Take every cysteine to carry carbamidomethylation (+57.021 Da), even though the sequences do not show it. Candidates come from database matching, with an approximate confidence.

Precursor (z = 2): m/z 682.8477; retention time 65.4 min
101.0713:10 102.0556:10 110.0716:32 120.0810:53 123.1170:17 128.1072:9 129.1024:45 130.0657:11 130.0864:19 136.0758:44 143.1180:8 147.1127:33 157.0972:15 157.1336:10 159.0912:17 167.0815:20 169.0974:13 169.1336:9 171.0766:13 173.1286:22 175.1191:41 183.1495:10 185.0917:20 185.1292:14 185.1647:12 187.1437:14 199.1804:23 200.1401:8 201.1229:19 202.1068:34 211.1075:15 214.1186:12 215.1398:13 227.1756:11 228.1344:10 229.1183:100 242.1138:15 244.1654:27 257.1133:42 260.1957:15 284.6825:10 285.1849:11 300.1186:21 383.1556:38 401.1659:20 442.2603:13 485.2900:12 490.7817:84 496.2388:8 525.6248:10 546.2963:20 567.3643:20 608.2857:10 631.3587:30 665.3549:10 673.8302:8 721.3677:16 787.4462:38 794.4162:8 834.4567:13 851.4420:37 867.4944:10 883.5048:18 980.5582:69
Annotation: {"175.1191": "y1", "631.3587": "y5", "794.4162": "y6", "851.4420": "y7", "185.0917": "b2", "300.1186": "b3", "401.1659": "b4", "567.3643": "y5-CH4SO", "787.4462": "y7-CH4SO", "167.0815": "b2-H2O", "383.1556": "b4-H2O", "496.2388": "b5-H2O", "157.0972": "a2", "136.0758": "imm. Y"}
Putative peptide: [Acetyl]-AADTIGYPVM[Oxidation]IR, probability 0.85
Modified residues: acetylation on the N-terminus and oxidation on M10
Intensity explained: 26%
Cleavages seen: 7 of 11
Taxon: Mus musculus
Measured neutral mass: 1363.681 Da

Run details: Source organism: Mus musculus. Sample conditions: strain: C57BL/6; material: jejunum enterocytes. Digested with trypsin. For these spectra the fragmentation method was HCD.